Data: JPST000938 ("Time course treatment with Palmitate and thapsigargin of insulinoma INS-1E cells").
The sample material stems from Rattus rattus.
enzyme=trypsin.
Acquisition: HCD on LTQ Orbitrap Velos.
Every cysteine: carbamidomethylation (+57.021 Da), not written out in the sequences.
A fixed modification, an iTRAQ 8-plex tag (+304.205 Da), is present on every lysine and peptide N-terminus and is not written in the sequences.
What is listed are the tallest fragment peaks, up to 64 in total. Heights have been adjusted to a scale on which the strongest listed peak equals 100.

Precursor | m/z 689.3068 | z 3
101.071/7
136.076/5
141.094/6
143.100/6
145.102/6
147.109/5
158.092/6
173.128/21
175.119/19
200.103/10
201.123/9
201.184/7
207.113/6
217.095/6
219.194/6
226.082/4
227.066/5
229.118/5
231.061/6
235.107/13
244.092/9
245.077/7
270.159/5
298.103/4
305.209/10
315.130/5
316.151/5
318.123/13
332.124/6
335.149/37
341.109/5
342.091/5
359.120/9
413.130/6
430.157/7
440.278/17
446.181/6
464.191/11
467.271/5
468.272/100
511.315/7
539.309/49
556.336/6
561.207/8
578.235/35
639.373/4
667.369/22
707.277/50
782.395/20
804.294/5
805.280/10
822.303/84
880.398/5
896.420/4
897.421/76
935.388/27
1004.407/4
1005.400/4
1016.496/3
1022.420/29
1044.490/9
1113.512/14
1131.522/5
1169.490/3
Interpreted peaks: {"175.119": "y(1) +R", "335.149": "y(2) +C", "464.191": "y(3) +E", "578.235": "y(4) +N", "707.277": "y(5) +E", "822.303": "y(6) +D", "935.388": "y(7) +L", "1022.420": "y(8) +S", "1169.490": "y(9) +F", "468.272": "b(1) +Y", "539.309": "b(2) +A", "667.369": "b(3) +Q", "782.395": "b(4) +D", "897.421": "b(5) +D", "1044.490": "b(6) +F", "1131.522": "b(7) +S", "158.092": "y(1)-NH3", "318.123": "y(2)-NH3", "446.181": "y(3)-H2O", "561.207": "y(4)-NH3", "804.294": "y(6)-H2O", "805.280": "y(6)-NH3", "1004.407": "y(8)-H2O", "1005.400": "y(8)-NH3", "880.398": "b(5)-NH3", "1113.512": "b(7)-H2O", "440.278": "a(1)", "511.315": "a(2)", "639.373": "a(3)", "1016.496": "a(6)", "173.128": "internal-SL-CO", "200.103": "internal-AQ", "201.123": "internal-SL", "207.113": "internal-FS-CO", "217.095": "internal-FS-H2O", "227.066": "internal-DE-H2O", "229.118": "internal-LD", "231.061": "internal-DD", "235.107": "internal-FS", "244.092": "internal-QD", "245.077": "internal-DE", "315.130": "internal-AQD", "316.151": "internal-SLD", "359.120": "internal-QDD", "430.157": "internal-AQDD", "101.071": "imm(Q)", "136.076": "imm(Y)", "305.209": "cleaved tag"}
Putative peptide: YAQDDFSLDENECR
ID confidence: 0.99
PTMs: only the fixed ones
Formula: C79[13C]7H128N23[15N]O33S
Theoretical neutral mass: 2064.9002 Da
Backbone bonds with an ion: 13 of 13
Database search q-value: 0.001
Protein: Neuronal migration protein doublecortin (Dcx, Q9ESI7)
Precursor neutral mass: 2064.899 Da
Residues whose order the peaks leave open: none